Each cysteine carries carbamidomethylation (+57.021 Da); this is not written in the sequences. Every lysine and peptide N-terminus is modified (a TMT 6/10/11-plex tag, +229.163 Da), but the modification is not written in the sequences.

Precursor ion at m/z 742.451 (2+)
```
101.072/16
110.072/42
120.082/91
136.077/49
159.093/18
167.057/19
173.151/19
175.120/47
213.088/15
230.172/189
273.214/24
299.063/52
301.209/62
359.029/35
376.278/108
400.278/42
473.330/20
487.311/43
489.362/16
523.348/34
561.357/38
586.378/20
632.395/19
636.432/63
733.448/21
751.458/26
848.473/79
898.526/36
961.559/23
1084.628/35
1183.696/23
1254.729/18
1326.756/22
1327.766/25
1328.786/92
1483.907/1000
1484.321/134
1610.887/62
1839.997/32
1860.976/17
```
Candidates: {"AVSVFDLFK": "99%"}
Explained intensity: 70%
Cleavages seen: 8 of 8
Protein: L-serine dehydratase (sdaA, Q0K5P2)
Neutral mass: 1482.887 Da
Stretches of unproven order: none
Fragment matches: F immonium at 120.082 | cleaved tag at 230.172 | a1 at 273.214 | b1 at 301.209 | y1 at 376.278 | b2 at 400.278 | b3 at 487.311 | y2 at 523.348 | b4 at 586.378 | y3 at 636.432 | b5 at 733.448 | y4 at 751.458 | b6 at 848.473 | y5 at 898.526 | b7 at 961.559 | y7 at 1084.628 | y8 at 1183.696 | precursor at 1483.907

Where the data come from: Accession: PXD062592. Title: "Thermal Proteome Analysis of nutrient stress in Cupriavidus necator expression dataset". This one is from Cupriavidus necator H16. Experimental condition: strain: H16; material: cells. Proteolysis: trypsin. Instrument used: Q Exactive. Charge deconvolution was applied to those fragments whose charge was readable.